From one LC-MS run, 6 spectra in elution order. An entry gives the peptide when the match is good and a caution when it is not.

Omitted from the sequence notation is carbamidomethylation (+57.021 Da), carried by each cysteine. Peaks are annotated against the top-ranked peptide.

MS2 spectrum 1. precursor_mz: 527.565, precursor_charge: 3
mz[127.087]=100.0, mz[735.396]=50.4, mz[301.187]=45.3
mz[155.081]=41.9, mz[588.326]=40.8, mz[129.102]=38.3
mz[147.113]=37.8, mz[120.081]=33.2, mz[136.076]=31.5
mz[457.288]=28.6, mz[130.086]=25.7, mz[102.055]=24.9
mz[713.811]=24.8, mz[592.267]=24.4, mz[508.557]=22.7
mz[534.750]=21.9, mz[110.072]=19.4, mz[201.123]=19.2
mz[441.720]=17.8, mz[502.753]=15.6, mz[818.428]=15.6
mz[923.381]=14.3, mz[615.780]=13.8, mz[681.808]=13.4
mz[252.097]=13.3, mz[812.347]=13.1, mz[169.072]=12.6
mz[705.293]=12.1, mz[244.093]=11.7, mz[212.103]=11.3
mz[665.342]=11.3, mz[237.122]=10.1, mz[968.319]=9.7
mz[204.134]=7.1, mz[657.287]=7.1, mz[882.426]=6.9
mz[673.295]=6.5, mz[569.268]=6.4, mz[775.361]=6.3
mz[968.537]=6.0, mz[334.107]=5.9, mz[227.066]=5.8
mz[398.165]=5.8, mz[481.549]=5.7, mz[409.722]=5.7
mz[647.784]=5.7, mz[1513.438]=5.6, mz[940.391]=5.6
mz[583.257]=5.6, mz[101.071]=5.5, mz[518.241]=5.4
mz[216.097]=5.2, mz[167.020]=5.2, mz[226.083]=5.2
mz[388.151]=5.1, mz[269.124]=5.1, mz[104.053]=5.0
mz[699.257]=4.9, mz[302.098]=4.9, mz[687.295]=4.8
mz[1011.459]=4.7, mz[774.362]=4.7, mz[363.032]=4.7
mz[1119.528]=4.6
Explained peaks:
m/z 102.06: imm(E)
m/z 104.05: imm(M)
m/z 120.08: imm(F)
m/z 127.09: a2
m/z 129.10: y1-H2O
m/z 130.09: y1-NH3
m/z 147.11: y1
m/z 155.08: b2
m/z 204.13: y2
m/z 212.10: internal PN
m/z 216.10: internal NE-CO
m/z 226.08: internal NE-H2O
m/z 244.09: internal NE
m/z 252.10: b3-NH3
m/z 269.12: b3
m/z 301.19: y3
m/z 302.10: internal EDG
m/z 334.11: internal GEM[Oxidation]
m/z 398.17: b4
m/z 409.72: y7-CH4SO(2+)
m/z 441.72: y7(2+)
m/z 457.29: y4
m/z 502.75: y9-CH4SO(2+)
m/z 508.56: y13(3+)
m/z 534.75: y9(2+)
m/z 583.26: y10-H2O(2+)
m/z 588.33: y5
m/z 592.27: y10(2+)
m/z 647.78: y11-H2O(2+)
m/z 681.81: y12-CH4SO(2+)
m/z 699.26: b7
m/z 705.29: y12-NH3(2+)
m/z 713.81: y12(2+)
m/z 735.40: y6
m/z 818.43: y7-CH4SO
m/z 882.43: y7
m/z 1119.53: y10-CH4SO
Call: GPNEDGEM[Oxidation]FMRPGK
Assignment confidence: near certain

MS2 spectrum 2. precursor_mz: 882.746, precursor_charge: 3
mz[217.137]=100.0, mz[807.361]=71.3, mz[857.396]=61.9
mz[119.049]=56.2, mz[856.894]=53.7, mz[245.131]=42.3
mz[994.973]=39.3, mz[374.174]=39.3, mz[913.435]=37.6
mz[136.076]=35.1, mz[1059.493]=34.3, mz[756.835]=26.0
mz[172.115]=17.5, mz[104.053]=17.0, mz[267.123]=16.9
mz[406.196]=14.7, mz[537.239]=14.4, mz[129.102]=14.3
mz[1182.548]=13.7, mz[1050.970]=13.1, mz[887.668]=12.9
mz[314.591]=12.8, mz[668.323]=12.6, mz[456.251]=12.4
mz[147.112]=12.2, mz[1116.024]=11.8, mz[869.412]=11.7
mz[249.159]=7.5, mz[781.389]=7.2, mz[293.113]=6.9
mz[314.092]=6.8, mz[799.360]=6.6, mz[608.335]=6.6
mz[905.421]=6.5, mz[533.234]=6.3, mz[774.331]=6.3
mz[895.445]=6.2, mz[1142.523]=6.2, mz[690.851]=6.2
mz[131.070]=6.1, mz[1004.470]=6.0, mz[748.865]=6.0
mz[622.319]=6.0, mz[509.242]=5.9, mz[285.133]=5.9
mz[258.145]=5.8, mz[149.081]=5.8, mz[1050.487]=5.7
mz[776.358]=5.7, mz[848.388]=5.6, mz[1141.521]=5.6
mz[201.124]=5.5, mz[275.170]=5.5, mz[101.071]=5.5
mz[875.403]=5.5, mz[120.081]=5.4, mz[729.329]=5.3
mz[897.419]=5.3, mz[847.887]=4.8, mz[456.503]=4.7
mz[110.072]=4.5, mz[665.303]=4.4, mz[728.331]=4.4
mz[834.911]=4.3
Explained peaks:
m/z 101.07: imm(Q)
m/z 104.05: imm(M)
m/z 110.07: imm(H)
m/z 129.10: y1-H2O
m/z 136.08: imm(Y)
m/z 147.11: y1
m/z 201.12: internal VT
m/z 217.14: internal ML-CO
m/z 245.13: internal ML
m/z 258.15: y2-NH3
m/z 275.17: y2
m/z 293.11: internal EY
m/z 374.17: internal MLE
m/z 406.20: internal LEY
m/z 537.24: internal MLEY
m/z 728.33: y12(2+)
m/z 756.84: y13(2+)
m/z 807.36: y14(2+)
m/z 847.89: y15-H2O(2+)
m/z 848.39: y15-NH3(2+)
m/z 856.89: y15(2+)
m/z 857.40: y7-H2O
m/z 913.44: y16(2+)
m/z 994.97: y17(2+)
m/z 1004.47: y8
m/z 1050.49: y18-H2O(2+)
m/z 1050.97: y18-NH3(2+)
m/z 1059.49: y18(2+)
m/z 1116.02: y19(2+)
m/z 1141.52: y9
m/z 1142.52: y9 isotope
Call: [Acetyl]-NKMLEYLVTGGQEHETNEQQQK
Assignment confidence: toss-up
Other candidates: NK[Acetyl]MLEYLVTGGQEHETNEQQQK - long shot

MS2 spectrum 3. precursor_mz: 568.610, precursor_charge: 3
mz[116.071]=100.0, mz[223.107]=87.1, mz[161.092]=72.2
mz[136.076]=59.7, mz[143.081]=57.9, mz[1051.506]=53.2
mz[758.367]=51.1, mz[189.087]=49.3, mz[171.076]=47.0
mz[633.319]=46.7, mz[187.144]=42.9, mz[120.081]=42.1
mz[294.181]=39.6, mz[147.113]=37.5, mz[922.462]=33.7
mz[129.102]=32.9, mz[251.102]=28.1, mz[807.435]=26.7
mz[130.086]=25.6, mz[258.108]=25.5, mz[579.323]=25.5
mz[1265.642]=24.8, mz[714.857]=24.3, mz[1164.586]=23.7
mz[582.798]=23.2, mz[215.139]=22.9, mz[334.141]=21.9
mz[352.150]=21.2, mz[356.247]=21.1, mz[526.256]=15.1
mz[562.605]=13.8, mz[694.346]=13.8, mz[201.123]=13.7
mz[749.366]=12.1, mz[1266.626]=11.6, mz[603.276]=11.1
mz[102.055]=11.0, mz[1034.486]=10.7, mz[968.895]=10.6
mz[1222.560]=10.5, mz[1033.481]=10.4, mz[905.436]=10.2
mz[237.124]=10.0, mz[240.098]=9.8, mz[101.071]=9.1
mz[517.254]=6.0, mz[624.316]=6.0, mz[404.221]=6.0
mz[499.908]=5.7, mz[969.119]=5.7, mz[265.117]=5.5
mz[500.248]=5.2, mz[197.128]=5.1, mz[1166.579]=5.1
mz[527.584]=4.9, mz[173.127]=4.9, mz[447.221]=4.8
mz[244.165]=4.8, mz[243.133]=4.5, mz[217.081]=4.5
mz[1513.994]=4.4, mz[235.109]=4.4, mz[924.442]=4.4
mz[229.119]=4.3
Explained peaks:
m/z 102.06: imm(E)
m/z 120.08: imm(F)
m/z 129.10: y1-H2O
m/z 130.09: y1-NH3
m/z 136.08: imm(Y)
m/z 147.11: y1
m/z 161.09: a2
m/z 171.08: b2-H2O
m/z 187.14: internal TL-CO
m/z 189.09: b2
m/z 197.13: internal TL-H2O
m/z 201.12: internal DL-CO
m/z 215.14: internal TL
m/z 223.11: internal SY-CO
m/z 229.12: internal DL
m/z 237.12: internal YT-CO
m/z 243.13: internal LE
m/z 251.10: internal SY
m/z 258.11: b3-H2O
m/z 265.12: internal YT
m/z 294.18: y2
m/z 334.14: internal TSY-H2O
m/z 352.15: internal TSY
m/z 404.22: y6(2+)
m/z 500.25: internal DLDR
m/z 517.25: y8-H2O(2+)
m/z 526.26: y8(2+)
m/z 562.61: precursor-H2O(3+)
m/z 579.32: y4
m/z 582.80: y9(2+)
m/z 624.32: y10-H2O(2+)
m/z 633.32: y10(2+)
m/z 694.35: y5
m/z 714.86: y11(2+)
m/z 749.37: y12-H2O(2+)
m/z 758.37: y12(2+)
m/z 807.44: y6
m/z 905.44: y7-NH3
m/z 922.46: y7
m/z 1034.49: y8-NH3
m/z 1051.51: y8
m/z 1164.59: y9
m/z 1265.64: y10
Call: STSYTLEDLDREFK
Assignment confidence: near certain

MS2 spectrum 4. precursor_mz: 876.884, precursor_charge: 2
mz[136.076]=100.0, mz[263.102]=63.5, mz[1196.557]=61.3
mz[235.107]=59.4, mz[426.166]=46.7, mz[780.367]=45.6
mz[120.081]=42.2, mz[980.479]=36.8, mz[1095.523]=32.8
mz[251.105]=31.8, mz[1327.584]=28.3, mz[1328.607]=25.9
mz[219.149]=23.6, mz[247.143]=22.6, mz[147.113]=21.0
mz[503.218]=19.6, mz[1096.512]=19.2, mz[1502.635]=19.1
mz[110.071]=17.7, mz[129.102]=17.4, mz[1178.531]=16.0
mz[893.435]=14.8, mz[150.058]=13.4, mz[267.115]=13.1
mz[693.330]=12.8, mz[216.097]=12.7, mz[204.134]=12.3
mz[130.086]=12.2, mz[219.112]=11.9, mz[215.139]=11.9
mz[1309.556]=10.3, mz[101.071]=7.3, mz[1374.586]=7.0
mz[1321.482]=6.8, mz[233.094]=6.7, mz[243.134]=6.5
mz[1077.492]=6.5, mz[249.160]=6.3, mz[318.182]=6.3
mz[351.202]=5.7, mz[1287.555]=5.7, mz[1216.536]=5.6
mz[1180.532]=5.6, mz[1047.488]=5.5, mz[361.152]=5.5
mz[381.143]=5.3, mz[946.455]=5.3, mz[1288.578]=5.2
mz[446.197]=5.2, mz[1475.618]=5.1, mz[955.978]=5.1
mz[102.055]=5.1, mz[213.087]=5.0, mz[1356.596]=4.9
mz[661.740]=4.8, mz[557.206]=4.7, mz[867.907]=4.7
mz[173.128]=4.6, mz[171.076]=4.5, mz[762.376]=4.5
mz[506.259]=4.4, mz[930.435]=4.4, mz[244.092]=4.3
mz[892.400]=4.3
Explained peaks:
m/z 101.07: imm(Q)
m/z 120.08: imm(F)
m/z 136.08: imm(Y)
m/z 150.06: y1
m/z 216.10: internal SQ
m/z 233.09: y2-H2O
m/z 235.11: a2
m/z 251.11: y2
m/z 263.10: b2
m/z 361.15: y3-H2O
m/z 426.17: b3
m/z 557.21: b4
m/z 693.33: y6
m/z 780.37: y7
m/z 893.44: y8
m/z 980.48: y9
m/z 1077.49: y10-H2O
m/z 1095.52: y10
m/z 1178.53: y11-H2O
m/z 1196.56: y11
m/z 1216.54: b10
m/z 1287.56: b11
m/z 1327.58: y12
m/z 1356.60: b12-H2O
m/z 1374.59: b12
m/z 1502.64: b13
Call: DFYMTDSISRASQTM
Assignment confidence: near certain

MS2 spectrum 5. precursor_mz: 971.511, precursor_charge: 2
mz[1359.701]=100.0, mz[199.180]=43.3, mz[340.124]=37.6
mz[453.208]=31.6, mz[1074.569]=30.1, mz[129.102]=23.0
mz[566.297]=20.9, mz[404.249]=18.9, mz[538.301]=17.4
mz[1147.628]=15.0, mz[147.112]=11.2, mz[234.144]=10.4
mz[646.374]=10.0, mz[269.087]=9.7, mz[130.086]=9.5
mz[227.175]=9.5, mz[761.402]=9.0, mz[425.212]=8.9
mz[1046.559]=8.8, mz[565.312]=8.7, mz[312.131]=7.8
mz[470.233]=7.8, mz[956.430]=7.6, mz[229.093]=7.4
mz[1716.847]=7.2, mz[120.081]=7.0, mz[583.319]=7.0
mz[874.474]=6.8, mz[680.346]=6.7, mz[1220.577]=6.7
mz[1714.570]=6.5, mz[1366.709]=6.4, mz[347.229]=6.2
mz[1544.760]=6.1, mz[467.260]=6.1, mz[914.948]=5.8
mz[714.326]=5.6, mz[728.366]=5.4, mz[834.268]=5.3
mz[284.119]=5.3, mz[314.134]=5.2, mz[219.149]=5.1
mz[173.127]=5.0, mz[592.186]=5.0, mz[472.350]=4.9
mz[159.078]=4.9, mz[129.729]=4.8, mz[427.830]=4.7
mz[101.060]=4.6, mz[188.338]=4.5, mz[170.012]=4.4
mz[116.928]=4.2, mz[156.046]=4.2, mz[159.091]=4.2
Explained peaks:
m/z 129.10: y1-H2O
m/z 130.09: y1-NH3
m/z 147.11: y1
m/z 199.18: a2
m/z 227.18: b2
m/z 229.09: internal GNG
m/z 234.14: y2
m/z 314.13: internal PDT
m/z 347.23: y3
m/z 404.25: y4
m/z 565.31: b7-H2O
m/z 566.30: b7-NH3
m/z 583.32: b7
m/z 646.37: y6
m/z 680.35: y13(2+)
m/z 761.40: y7
m/z 874.47: y8
m/z 1046.56: y10
m/z 1147.63: y11
m/z 1359.70: y13
m/z 1544.76: y16
Call: IIGNGGAPDTTALDELGLSK
Assignment confidence: near certain

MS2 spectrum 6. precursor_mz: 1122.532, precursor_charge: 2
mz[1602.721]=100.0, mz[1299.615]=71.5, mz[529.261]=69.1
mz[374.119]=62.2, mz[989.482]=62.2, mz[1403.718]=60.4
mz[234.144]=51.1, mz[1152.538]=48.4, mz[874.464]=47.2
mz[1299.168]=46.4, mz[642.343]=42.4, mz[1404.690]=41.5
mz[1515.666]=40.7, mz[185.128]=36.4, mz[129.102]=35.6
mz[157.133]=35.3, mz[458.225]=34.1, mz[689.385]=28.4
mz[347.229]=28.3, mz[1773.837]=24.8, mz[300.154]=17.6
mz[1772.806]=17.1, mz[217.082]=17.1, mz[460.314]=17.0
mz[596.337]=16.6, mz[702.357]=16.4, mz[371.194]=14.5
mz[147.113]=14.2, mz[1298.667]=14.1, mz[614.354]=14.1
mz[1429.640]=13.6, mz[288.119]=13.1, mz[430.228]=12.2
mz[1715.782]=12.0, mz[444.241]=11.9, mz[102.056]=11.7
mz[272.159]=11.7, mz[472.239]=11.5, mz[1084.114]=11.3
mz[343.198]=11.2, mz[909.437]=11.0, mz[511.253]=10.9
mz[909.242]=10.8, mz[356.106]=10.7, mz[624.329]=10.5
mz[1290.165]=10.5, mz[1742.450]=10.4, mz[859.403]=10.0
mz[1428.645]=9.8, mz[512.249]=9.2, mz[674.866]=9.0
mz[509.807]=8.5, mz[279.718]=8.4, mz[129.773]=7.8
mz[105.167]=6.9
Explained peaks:
m/z 102.06: imm(E)
m/z 129.10: y1-H2O
m/z 147.11: y1
m/z 157.13: a2
m/z 185.13: b2
m/z 217.08: internal DT
m/z 234.14: y2
m/z 272.16: internal TGI
m/z 288.12: internal ADT
m/z 300.15: internal LAD
m/z 343.20: a4
m/z 347.23: y3
m/z 371.19: b4
m/z 444.24: a5
m/z 460.31: y4
m/z 472.24: b5
m/z 511.25: b6-H2O
m/z 529.26: b6
m/z 624.33: b7-H2O
m/z 642.34: b7
m/z 689.39: y6
m/z 874.46: y8
m/z 989.48: y9
m/z 1152.54: y10
m/z 1299.62: y11
m/z 1428.65: y12
m/z 1429.64: y12 isotope
m/z 1515.67: y13
m/z 1602.72: y14
m/z 1715.78: y15
m/z 1772.81: y16
Call: ALADTGISSEFYDNANDLLSK
Assignment confidence: very likely

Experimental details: The sample was taken from Homo sapiens. The sample: method: Q Exactive, LC-MS/MS. Fragment ions were generated by HCD.